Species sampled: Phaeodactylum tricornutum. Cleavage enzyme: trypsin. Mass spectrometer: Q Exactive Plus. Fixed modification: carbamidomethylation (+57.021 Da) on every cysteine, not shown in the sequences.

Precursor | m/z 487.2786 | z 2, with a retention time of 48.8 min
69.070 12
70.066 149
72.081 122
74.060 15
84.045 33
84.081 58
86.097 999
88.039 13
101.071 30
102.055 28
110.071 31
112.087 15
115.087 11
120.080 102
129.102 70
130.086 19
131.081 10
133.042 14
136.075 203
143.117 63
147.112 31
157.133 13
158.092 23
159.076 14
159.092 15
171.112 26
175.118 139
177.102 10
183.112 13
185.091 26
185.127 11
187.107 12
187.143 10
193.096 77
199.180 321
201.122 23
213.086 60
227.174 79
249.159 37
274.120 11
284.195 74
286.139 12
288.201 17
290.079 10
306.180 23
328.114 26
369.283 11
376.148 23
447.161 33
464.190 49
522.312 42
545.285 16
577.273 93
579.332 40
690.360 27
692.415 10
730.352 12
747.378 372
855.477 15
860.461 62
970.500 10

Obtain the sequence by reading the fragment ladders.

The precursor has m/z 487.2786 and charge 2+, which gives a neutral mass of 972.543 Da.

y series, C-terminal residue first, counted from water plus a proton (19.018):
y1 175.118: +156.100 = R
y3 464.190: +289.072 = tentatively C(+57.02) + E, order unknown
y4 577.273: +113.083 = L/I
y5 690.360: +113.087 = L/I
y6 747.378: +57.018 = G
y7 860.461: +113.083 = L/I
What is left from the last y ion to MH+: 113.09 = L/I

From a start of one proton (1.007), the b ions read from the N-terminal end:
b2 227.174: +226.167 = tentatively L/I + L/I
b3 284.195: +57.021 = G

These singly charged ions give only part of the sequence: LLGLL{289.072}R. Each L may be isoleucine.

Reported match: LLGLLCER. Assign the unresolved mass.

C[Carbamidomethyl]E weighs 289.073, for the gap of 289.072.
Whole peptide: calculated 972.543 Da, measured 972.543.

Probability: 0.99
Fragment ions: imm E-H2O (84.05) | imm L/I (86.10) | imm E (102.06) | imm R-NH3 (112.09) | imm C(cam) (133.04) | internal LG-CO (143.12) | y1-NH3+ (158.09) | internal LG (171.11) | y1+ (175.12) | a2+ (199.18) | b2+ (227.17) | internal LC (274.12) | b3+ (284.20) | internal CE (290.08) | y3-NH3+ (447.16) | y3+ (464.19) | y4+ (577.27) | y5+ (690.36) | y6-NH3+ (730.35) | y6+ (747.38) | y7+ (860.46)